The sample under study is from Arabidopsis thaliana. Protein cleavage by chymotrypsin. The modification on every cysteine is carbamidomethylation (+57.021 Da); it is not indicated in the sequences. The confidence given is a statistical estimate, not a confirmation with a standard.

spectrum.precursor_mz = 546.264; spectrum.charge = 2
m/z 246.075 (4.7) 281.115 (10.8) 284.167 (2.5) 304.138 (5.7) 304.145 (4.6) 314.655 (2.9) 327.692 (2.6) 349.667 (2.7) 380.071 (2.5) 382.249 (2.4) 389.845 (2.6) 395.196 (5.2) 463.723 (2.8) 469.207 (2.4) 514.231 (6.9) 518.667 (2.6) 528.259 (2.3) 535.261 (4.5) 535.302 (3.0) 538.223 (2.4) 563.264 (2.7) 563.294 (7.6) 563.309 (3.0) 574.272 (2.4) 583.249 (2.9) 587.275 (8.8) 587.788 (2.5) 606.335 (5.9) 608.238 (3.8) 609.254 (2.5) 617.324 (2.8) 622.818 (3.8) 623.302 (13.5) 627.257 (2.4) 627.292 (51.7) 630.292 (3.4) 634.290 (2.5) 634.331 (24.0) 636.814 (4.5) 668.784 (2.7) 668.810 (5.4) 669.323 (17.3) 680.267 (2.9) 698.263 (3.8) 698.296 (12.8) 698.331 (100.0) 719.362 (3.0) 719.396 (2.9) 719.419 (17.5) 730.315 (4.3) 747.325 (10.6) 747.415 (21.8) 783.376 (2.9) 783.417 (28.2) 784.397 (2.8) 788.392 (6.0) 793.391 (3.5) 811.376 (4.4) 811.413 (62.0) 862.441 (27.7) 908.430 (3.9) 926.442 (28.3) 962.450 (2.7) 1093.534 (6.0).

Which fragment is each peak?
281.115 is y2 +DF | 788.392 is y7 | 304.145 is b2 +RM(+15.99) | 627.292 is b5 +PPE | 698.331 is b6 +A | 349.667 is b6^2 | 811.413 is b7 +I | 926.442 is b8 +D | 463.723 is b8^2 | 563.294 is b5-64 | 634.331 is b6-64 | 747.415 is b7-64 | 793.391 is b7-18 | 862.441 is b8-64 | 908.430 is b8-18 | 783.417 is a7 | 395.196 is PPEA internal | 623.302 is PPEAID internal

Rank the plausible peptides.
RM(+15.99)PPEAIDF (confidence 99%)

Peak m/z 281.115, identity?
The m/z 281.115 peak is y2, meaning the last 2 residues (DF), charge 1+.